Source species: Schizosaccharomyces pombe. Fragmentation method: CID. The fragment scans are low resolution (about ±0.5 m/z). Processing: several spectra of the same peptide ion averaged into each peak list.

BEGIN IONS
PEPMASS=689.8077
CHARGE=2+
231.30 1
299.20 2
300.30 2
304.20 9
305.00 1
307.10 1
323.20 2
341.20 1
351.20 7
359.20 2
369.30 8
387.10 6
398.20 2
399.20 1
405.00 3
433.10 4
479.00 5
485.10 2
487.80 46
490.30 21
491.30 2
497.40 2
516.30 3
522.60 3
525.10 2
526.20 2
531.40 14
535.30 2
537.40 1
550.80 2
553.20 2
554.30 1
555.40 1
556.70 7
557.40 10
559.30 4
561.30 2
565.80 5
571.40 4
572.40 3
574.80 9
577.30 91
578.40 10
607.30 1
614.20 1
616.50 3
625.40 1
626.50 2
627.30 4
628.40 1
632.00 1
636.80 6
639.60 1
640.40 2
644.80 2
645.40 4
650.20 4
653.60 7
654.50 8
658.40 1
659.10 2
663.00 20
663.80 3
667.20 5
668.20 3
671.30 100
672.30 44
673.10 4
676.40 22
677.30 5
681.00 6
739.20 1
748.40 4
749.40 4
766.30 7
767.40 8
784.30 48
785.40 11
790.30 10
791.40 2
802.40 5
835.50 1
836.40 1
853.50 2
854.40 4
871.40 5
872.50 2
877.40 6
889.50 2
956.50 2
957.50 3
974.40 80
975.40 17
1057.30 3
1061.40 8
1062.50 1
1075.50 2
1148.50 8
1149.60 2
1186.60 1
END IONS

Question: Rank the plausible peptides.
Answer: ETSSPSNVSGEER
Probability: 0.99

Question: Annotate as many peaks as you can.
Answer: 304.20: y2, 433.10: y3, 490.30: y4, 577.30: y5, 676.40: y6, 790.30: y7, 877.40: y8, 974.40: y9, 487.80: y9++, 1061.40: y10, 531.40: y10++, 1148.50: y11, 574.80: y11++, 802.40: b8, 889.50: b9, 1075.50: b11, 559.30: y5-H2O, 956.50: y9-H2O, 957.50: y9-NH3, 387.10: b4-H2O, 784.30: b8-H2O, 871.40: b9-H2O, 491.30: y4 iso1, 578.40: y5 iso1, 677.30: y6 iso1, 791.40: y7 iso1, 872.50: b9-H2O iso1, 975.40: y9 iso1, 1062.50: y10 iso1, 1149.60: y11 iso1